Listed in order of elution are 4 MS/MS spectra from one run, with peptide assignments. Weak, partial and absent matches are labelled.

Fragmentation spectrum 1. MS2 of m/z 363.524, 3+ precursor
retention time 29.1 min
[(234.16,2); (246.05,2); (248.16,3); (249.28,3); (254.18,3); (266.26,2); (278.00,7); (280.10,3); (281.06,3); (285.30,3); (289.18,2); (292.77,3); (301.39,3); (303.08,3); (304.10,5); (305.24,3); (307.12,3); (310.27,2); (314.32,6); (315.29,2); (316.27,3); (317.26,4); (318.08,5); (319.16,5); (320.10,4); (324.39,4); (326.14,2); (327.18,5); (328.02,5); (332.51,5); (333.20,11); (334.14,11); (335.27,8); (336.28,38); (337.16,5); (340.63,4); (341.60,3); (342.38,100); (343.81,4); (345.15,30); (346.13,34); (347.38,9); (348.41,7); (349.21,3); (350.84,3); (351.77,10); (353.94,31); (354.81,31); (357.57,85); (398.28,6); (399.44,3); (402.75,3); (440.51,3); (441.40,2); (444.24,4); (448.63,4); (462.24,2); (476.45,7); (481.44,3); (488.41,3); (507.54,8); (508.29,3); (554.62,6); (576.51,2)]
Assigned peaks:
  346.13 y6++
  398.28 b3 +HM[Oxidation]L
  357.57 prec-H2O+++
Putative peptide: HM[Oxidation]LPSGFRK
Conf.: 50%

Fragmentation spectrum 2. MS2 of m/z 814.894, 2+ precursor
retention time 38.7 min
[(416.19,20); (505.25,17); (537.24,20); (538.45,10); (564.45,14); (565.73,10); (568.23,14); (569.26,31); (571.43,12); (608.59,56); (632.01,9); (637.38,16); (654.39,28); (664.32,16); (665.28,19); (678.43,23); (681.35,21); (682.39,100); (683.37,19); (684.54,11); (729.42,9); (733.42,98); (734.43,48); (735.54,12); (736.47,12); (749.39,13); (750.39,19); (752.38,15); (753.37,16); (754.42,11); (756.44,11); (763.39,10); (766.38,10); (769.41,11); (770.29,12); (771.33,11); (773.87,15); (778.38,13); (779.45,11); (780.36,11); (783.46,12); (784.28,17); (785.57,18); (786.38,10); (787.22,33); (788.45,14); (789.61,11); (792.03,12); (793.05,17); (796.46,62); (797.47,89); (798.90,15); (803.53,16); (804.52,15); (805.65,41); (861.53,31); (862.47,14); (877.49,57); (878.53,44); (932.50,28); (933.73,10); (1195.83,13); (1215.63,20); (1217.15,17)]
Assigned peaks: none made
Putative peptide: no reliable match

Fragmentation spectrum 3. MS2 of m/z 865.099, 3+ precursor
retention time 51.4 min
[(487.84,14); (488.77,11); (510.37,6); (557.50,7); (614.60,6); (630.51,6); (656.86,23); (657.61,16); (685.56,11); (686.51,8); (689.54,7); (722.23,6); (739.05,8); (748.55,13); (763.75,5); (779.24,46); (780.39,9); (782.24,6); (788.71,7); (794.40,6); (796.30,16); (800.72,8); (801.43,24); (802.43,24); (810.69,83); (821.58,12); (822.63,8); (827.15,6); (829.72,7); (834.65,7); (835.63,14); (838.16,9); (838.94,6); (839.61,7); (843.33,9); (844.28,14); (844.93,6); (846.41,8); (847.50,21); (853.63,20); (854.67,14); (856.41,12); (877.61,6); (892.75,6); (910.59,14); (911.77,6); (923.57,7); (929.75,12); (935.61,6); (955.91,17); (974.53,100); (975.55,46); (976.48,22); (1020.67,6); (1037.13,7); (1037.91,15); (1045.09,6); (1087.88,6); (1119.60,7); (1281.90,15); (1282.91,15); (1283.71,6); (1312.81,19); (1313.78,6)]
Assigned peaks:
  877.61 y7
  974.53 y8 +P
  487.84 y8++
  1312.81 y11 +PQL
  656.86 y11++
  779.24 y13++ +PM[Oxidation]
  685.56 b7
  853.63 b9 +PA
  1281.90 b13
  810.69 b16++ +PQL
  835.63 b9-H2O
  1020.67 b11-NH3
  975.55 y8 isotope
  1282.91 b13 isotope
  1313.78 y11 isotope
Putative peptide: KAGSVELPAPSPM[Oxidation]PQLPPDTLEM[Oxidation]R
Conf.: 90%
Bonds covered: 6 of 23
Protein: Ribonuclease P protein subunit p25-like protein (RPP25L, Q8N5L8)

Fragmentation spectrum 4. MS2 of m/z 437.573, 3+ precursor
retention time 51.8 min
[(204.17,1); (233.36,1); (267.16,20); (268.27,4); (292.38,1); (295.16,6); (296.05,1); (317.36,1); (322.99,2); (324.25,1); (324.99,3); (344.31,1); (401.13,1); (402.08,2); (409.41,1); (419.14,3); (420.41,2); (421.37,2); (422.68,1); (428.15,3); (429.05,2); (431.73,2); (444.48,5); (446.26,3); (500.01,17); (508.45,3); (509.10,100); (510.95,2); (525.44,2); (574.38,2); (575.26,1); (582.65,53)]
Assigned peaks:
  446.26 y4
  444.48 y8++
  509.10 y9++ +E
  582.65 y10++ +F
  295.16 b2 +FF
  428.15 y4-H2O
  500.01 y9-H2O++
  267.16 a2
Putative peptide: FFESIIKEAAR
Conf.: 99%
Bonds covered: 4 of 10

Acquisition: Sample organism: Homo sapiens. Proteins were subjected to digestion with trypsin. Measured on LTQ Orbitrap Velos (CID). Low-resolution MS/MS; allow 0.5 m/z on fragment masses.